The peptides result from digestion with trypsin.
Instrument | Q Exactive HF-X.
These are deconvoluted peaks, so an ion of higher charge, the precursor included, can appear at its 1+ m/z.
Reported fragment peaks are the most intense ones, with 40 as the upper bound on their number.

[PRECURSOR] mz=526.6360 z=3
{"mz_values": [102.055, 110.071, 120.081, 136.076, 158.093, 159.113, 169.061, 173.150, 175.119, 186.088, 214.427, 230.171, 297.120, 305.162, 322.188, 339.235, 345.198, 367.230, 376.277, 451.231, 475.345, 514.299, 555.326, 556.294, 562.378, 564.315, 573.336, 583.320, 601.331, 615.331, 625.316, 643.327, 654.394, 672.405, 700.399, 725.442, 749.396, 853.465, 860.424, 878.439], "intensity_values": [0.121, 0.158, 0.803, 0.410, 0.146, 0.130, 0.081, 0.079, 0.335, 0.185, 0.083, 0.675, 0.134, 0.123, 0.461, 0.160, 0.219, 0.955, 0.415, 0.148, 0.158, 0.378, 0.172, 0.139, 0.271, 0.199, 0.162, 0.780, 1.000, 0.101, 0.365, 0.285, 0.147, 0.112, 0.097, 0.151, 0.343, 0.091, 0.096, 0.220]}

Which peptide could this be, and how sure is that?
* [TMT6plex]-DPNSPLYSVK[TMT6plex] [high, 99%]

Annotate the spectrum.
376.277 y1+ +K[TMT6plex] | 475.345 y2+ +V | 562.378 y3+ +S | 725.442 y4+ +Y | 345.198 b1+ +[TMT6plex]-D | 556.294 b3+ +PN | 643.327 b4+ +S | 853.465 b6+ +PL | 625.316 b4-H2O+ | 615.331 a4+ | 136.076 imm. Y | 230.171 intact tag

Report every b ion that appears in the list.
b1, b3, b4 and b6.

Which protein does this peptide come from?
ATP-dependent RNA helicase DDX19A (DDX19A, Q9NUU7), residues 82 to 91; number of other genes with the same peptide: 1.

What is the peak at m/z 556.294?
Assignment for m/z 556.294: b3+, i.e. the first 3 residues (DPN), charge 1+.